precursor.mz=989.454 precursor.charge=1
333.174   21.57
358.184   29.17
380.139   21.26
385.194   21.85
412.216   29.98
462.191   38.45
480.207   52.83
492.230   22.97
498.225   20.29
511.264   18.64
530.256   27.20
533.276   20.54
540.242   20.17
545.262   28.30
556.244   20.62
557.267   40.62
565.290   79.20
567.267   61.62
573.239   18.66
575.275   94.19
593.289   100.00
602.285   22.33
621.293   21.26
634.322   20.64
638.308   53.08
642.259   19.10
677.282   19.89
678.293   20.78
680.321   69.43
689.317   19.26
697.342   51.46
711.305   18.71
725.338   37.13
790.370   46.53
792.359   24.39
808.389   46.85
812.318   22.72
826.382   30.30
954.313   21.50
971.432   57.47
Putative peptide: YTSAGISQY
Confidence: highly likely
Alternative assignments: TSYQLSAGY [less likely]
More than one sequence is compatible with the scan.
Intensity explained: 58%
Cleavages seen: 8 of 8
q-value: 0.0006
Precursor neutral mass: 988.447 Da
Order taken from the database: none
Ions assigned, taking the likeliest candidate: 462.191: b(5)-H2O, 480.207: b(5), 492.230: y(4)-H2O, 565.290: a(6), 567.267: y(5), 575.275: b(6)-H2O, 593.289: b(6), 621.293: y(6)-NH3, 638.308: y(6), 680.321: b(7), 725.338: y(7), 790.370: b(8)-H2O, 808.389: b(8), 826.382: y(8), 971.432: p-H2O

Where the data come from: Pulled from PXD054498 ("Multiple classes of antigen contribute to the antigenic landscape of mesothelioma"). Material from Homo sapiens was analysed. The peptides were analyzed without enzymatic digestion. Source instrument: Bruker Daltonics timsTOF series.